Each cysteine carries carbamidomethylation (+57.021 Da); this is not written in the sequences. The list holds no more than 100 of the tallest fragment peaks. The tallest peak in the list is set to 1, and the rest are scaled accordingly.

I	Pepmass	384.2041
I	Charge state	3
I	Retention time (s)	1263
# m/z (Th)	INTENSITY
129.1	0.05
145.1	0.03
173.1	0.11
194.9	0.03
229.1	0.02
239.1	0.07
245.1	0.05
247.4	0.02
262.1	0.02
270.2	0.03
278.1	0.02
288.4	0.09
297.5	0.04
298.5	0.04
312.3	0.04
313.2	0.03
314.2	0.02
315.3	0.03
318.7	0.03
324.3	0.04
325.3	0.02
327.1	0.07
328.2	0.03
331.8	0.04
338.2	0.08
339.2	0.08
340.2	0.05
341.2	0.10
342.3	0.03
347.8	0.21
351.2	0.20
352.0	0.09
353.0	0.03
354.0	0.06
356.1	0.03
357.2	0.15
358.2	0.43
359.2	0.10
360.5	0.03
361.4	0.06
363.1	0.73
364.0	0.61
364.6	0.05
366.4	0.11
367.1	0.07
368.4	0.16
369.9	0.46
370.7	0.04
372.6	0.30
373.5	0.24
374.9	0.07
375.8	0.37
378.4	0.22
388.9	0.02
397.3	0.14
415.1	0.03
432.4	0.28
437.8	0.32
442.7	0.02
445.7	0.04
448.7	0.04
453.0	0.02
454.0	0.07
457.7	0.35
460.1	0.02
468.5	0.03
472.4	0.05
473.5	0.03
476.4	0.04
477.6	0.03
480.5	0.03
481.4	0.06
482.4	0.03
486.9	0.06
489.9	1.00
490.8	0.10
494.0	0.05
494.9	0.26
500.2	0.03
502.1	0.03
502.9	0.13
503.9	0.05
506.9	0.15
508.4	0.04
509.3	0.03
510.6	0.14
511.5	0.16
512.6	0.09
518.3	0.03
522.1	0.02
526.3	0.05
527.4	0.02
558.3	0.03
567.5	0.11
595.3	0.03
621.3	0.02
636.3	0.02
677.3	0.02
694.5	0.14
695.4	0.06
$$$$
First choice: [Carbamyl]-EDIRHVPNK
Confidence: moderate
Peak labels:
b1: 173.1
y3-17: 341.2
b5^2: 347.8
y3: 358.2
y3 iso1: 359.2
y6^2: 375.8
precursor-18^3: 378.4
b6^2: 397.3
y7^2: 432.4
y8^2: 489.9
b8^2: 502.9
b5: 694.5
b5 iso1: 695.4

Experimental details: The sample is from Bacillus subtilis subsp. subtilis str. 168. Conditions of this sample: strain: 168 trp+; material: cells; extract: Lys-C digest; method: LTQ Orbitrap Elite, CID. Fragmentation type: CID. Expect fragment mass errors of up to 0.5 m/z.